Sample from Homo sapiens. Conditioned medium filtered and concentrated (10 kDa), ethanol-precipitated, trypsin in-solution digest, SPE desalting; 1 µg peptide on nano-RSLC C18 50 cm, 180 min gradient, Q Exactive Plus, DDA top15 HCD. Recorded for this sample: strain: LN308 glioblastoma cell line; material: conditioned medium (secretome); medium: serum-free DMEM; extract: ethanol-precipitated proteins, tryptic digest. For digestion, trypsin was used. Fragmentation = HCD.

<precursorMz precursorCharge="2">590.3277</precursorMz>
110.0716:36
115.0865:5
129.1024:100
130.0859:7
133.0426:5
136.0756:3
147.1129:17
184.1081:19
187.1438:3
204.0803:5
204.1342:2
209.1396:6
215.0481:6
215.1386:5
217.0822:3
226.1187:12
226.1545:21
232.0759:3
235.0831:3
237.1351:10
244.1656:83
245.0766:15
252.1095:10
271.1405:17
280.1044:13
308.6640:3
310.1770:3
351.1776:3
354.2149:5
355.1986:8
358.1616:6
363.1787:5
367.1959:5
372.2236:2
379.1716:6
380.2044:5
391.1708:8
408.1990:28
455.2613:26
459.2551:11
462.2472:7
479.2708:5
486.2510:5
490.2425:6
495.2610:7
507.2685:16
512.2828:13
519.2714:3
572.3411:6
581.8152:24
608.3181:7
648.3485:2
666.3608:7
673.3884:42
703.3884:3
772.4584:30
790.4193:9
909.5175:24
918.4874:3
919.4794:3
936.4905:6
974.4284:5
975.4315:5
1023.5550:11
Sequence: [Carbamidomethyl]-VNHVTLSQPK
Conf.: 0.85
Error: +0.1 ppm
Backbone bonds with an ion: 9 of 9
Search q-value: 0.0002
From protein: Beta-2-microglobulin (B2M, P61769)
Location: 102-111
Organism: Homo sapiens
Precursor neutral mass: 1178.641 Da
Peaks accounted for: y1 +K 147.1129, y2 +P 244.1656, y3 +Q 372.2236, y4 +S 459.2551, y5 +L 572.3411, y6 +T 673.3884, y7 +V 772.4584, y8 +H 909.5175, y8^2 455.2613, y9 +N 1023.5550, y9^2 512.2828, b2 +[Carbamidomethyl]-VN 271.1405, b3 +H 408.1990, b4 +V 507.2685, b5 +T 608.3181, b8 +LSQ 936.4905, y1-17 130.0859, y2-18 226.1545, y3-18 354.2149, y3-17 355.1986, b3-17 391.1708, b4-17 490.2425, b6-18 703.3884, b7-18 790.4193, b8-18 918.4874, a1 129.1024, a3 380.2044, a4 479.2708, p-17^2 581.8152, int. TL-28 187.1438, int. HV-28 209.1396, int. TL 215.1386, int. QP 226.1187, int. HV 237.1351, int. NH 252.1095, int. NHV 351.1776, H immonium 110.0716